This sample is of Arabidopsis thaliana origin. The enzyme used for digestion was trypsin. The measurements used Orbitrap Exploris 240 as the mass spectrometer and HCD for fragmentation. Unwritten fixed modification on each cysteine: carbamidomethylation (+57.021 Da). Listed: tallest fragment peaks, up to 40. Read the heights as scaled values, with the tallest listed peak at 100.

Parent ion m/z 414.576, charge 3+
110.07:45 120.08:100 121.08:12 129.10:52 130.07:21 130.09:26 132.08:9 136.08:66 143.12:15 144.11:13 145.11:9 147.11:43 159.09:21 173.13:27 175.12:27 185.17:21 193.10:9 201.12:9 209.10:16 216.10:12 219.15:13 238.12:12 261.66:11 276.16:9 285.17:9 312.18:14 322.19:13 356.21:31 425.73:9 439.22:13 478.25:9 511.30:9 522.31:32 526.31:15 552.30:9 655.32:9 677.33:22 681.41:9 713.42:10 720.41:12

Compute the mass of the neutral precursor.
1240.706 Da, which is the difference m/z − 1.00728 multiplied by 3.

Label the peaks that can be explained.
y1 175.12
y2 312.18
y4^2 261.66
b2 201.12
b5 522.31
b7 720.41
a2 173.13
imm H 110.07

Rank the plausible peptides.
SLAHLPTPIHR (near certain)